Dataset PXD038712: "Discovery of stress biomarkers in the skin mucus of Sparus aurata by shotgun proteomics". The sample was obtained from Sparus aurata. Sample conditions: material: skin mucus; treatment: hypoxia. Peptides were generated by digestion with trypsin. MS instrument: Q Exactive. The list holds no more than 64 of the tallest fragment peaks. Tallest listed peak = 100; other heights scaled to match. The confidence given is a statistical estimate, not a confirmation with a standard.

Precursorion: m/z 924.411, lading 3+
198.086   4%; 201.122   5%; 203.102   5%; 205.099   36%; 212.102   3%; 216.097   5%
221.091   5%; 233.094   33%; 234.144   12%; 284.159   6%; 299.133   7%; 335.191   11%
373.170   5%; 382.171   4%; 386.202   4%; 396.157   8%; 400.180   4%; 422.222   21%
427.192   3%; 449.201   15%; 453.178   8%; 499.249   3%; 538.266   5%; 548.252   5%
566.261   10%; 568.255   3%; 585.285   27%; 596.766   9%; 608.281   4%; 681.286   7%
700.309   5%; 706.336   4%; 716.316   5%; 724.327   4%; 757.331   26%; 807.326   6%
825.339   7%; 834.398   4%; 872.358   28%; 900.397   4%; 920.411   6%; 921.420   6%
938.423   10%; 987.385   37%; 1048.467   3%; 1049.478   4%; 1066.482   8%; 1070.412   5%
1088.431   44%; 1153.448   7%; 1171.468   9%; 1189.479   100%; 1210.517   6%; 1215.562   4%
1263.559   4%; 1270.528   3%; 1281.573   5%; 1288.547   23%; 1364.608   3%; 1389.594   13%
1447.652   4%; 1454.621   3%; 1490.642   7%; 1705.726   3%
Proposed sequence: TMYGLDSGIQSGATTVTTDDGDYSTSK
Estimated confidence: very high
Alternative assignments: n/a
Chemical formula: C114H179N29O49S; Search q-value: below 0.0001; Protein: Junction plakoglobin a (JUP, A0A671TTF4); Species: Sparus aurata; Observed mass: 2770.211 Da
Peak assignments: y2 +SK = 234.14; y3 +T = 335.19; y4 +S = 422.22; y5 +Y = 585.29; y6 +D = 700.31; y7 +G = 757.33; y8 +D = 872.36; y9 +D = 987.39; y10 +T = 1088.43; y11 +T = 1189.48; y12 +V = 1288.55; y13 +T = 1389.59; y14 +T = 1490.64; y17 +SGA = 1705.73; b2 +TM = 233.09; b3 +Y = 396.16; b4 +G = 453.18; b5 +L = 566.26; b6 +D = 681.29; b8 +SG = 825.34; b9 +I = 938.42; b10 +Q = 1066.48; b13 +SGA = 1281.57; y4-NH3++ = 203.10; y5-NH3 = 568.26; y10-H2O = 1070.41; y11-H2O = 1171.47; y12-H2O = 1270.53; b5-H2O = 548.25; b8-H2O = 807.33; b9-H2O = 920.41; b10-H2O = 1048.47; b13-H2O = 1263.56; b14-H2O = 1364.61; a2 = 205.10; a5 = 538.27; internal QS-H2O = 198.09; internal TV = 201.12; internal QS = 216.10; internal YG = 221.09; internal GLDS = 373.17; internal SGIQ = 386.20; internal YGLD = 449.20; b9-H2O iso1 = 921.42